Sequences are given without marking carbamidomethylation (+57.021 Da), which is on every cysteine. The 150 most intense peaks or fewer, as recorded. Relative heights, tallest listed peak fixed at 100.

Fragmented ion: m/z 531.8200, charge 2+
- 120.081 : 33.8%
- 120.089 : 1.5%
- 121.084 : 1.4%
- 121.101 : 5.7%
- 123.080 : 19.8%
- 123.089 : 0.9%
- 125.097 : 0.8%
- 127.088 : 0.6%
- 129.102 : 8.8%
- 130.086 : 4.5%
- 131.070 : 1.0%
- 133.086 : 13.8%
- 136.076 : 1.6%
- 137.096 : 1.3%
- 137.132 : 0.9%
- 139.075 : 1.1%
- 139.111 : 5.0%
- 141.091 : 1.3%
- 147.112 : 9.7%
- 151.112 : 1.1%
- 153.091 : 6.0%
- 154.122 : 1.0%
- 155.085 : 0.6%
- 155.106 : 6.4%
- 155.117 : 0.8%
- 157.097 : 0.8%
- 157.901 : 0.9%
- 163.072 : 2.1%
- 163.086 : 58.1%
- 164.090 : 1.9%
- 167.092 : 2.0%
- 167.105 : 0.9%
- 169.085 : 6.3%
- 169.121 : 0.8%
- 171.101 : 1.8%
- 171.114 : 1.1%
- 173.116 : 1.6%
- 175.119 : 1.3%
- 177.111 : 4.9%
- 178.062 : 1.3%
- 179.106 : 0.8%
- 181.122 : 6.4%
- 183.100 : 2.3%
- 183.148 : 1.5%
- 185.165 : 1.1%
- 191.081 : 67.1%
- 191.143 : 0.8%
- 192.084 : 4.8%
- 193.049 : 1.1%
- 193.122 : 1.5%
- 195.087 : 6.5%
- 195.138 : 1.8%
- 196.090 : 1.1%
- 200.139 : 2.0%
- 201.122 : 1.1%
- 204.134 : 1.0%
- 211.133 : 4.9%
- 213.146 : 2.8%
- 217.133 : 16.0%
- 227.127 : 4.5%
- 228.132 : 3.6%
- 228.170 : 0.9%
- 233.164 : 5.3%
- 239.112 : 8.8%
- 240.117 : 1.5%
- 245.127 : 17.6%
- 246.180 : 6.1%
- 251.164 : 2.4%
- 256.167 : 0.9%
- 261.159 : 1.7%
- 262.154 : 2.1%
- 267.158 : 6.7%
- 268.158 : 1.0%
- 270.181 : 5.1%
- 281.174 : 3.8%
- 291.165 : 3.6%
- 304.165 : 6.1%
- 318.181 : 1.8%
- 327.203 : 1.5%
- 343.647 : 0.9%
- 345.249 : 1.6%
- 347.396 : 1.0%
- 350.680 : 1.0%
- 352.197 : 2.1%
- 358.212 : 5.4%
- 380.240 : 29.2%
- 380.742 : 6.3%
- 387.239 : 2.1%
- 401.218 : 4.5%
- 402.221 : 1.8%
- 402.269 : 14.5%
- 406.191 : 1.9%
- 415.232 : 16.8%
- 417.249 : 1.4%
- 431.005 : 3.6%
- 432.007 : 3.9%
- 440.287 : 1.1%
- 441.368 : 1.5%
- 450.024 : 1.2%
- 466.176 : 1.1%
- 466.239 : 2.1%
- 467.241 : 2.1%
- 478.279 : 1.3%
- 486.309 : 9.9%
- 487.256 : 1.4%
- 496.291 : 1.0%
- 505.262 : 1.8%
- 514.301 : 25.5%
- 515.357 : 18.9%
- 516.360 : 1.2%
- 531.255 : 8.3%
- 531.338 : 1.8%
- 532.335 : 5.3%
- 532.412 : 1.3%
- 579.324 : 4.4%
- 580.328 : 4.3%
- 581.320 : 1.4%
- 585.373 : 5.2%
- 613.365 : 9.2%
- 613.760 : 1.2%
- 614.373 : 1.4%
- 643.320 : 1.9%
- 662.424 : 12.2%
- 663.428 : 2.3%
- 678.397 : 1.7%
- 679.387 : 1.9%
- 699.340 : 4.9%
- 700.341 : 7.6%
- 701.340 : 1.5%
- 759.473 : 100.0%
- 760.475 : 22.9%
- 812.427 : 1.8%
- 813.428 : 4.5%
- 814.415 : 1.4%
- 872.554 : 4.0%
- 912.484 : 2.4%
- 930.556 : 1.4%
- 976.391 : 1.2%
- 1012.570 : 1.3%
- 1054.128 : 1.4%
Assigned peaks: 147.112 y1 +K, 246.180 y2 +V, 345.249 y3 +V, 402.269 y4 +G, 515.357 y5 +I, 662.424 y6 +F, 759.473 y7 +P, 380.240 y7++, 872.554 y8 +I, 191.081 b1 +[+43.0058]-F, 304.165 b2 +I, 401.218 b3 +P, 129.102 y1-H2O, 130.086 y1-NH3, 228.170 y2-H2O, 163.086 a1, 157.097 int(GV), 171.114 int(IG), 217.133 int(PF-CO), 233.164 int(FI-CO), 245.127 int(PF), 256.167 int(GVV), 261.159 int(FI), 270.181 int(IGV), 318.181 int(FIG), 358.212 int(IPF), 415.232 int(PFIG), 417.249 int(FIGV), 514.301 int(PFIGV), 613.365 int(PFIGVV), 120.081 imm(F), 121.084 imm(F) isotope, 164.090 a1 isotope, 192.084 b1 isotope, 380.742 y7++ isotope, 402.221 b3 isotope, 516.360 y5 isotope, 614.373 int(PFIGVV) isotope, 663.428 y6 isotope, 760.475 y7 isotope
Shortlist:
- [+43.0058]-FIPFIGVVK | 99%
Mods: carbamylation on the N-terminus | Precursor error: -1.8 ppm | Explained intensity: 66% | Taxon: Homo sapiens

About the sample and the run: Taxonomy: Homo sapiens. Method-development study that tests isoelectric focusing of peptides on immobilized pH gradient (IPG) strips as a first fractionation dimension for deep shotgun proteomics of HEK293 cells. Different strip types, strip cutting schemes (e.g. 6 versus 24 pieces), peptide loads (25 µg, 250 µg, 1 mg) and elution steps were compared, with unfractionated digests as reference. Sample conditions: run type: fraction series; strain: HEK293; material: cells; dose: 1 mg peptide; fraction: 04. Protease: trypsin. Note that fragmentation was by HCD.